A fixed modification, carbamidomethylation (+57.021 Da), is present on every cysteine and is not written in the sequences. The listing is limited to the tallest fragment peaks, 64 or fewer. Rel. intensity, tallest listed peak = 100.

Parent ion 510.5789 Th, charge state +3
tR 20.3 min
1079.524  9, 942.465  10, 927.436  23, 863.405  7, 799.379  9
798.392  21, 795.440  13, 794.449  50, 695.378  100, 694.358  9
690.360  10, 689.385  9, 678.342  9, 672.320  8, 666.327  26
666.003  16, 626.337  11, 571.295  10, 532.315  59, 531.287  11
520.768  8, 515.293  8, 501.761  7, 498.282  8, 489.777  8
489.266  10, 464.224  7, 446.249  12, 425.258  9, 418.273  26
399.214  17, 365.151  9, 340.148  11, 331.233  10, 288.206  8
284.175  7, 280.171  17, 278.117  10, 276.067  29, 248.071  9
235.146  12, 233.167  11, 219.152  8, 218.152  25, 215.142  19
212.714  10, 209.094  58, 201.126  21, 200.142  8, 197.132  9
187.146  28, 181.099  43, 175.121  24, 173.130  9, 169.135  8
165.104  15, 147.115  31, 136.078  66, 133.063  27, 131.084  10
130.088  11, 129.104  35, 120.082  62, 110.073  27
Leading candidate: DCITLEGDQVSHR
Confidence in the match: 0.99
Alternative assignments: none close
Modified residues: only the fixed ones; Chemical formula: C61H100N20O24S; Mass error: +13.6 ppm; Protein's organism: Homo sapiens; Observed mass: 1528.715 Da; Order not fixed by the main ion series: D1-C2, I3-T4, G7-D8, S11-H12
Fragment assignments: 276.067 b2, 110.073 H immonium, 175.121 y1, 927.436 y8, 798.392 y7, 399.214 y3, 626.337 y5, 248.071 a2, 520.768 y9(2+), 498.282 y4, 464.224 y8(2+)

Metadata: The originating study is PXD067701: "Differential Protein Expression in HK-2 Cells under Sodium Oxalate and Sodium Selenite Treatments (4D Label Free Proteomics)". Species sampled: Homo sapiens. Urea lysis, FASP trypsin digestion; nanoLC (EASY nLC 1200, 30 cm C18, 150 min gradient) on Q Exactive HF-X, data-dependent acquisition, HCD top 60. The peptides result from digestion with trypsin. Precursors were fragmented using HCD.